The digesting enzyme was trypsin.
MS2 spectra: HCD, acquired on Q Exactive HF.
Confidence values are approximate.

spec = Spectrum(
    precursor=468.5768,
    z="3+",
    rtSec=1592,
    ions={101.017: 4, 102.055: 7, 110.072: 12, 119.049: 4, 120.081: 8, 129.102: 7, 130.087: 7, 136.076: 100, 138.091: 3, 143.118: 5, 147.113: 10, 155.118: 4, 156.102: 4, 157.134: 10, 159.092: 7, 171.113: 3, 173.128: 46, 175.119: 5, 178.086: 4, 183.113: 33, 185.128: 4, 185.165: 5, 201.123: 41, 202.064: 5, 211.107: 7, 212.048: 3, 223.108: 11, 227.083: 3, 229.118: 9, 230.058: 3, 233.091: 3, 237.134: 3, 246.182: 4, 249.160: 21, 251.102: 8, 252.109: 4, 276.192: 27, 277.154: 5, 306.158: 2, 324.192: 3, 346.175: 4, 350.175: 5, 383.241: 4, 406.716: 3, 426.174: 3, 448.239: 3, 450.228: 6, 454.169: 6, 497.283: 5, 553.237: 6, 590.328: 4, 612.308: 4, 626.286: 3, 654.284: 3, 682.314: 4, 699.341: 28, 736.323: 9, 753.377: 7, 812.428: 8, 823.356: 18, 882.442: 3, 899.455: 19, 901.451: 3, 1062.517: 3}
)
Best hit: EVLYSLSDNHVK [99%]
Modifications: none; Elemental formula: C62H98N16O21; Monoisotopic mass: 1402.7092 Da; Explained intensity: 58%; Backbone bonds with an ion: 10 of 11; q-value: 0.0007; Precursor neutral mass: 1402.709 Da
Fragment assignments: y1 +K 147.113, y2 +V 246.182, y3 +H 383.241, y4 +N 497.283, y5 +D 612.308, y6 +S 699.341, y6 2+ 350.175, y7 +L 812.428, y7 2+ 406.716, y8 +S 899.455, y8 2+ 450.228, y9 +Y 1062.517, b2 +EV 229.118, y1-H2O 129.102, y1-NH3 130.087, y6-NH3 682.314, y8-NH3 882.442, b2-H2O 211.107, b3-H2O 324.192, a1 102.055, a2 201.123, YS-CO internal 223.108, YS-H2O internal 233.091, HV internal 237.134, LY-CO internal 249.160, YS internal 251.102, NH internal 252.109, LY internal 277.154, SDNH internal 454.169, imm(H) 110.072, imm(Y) 136.076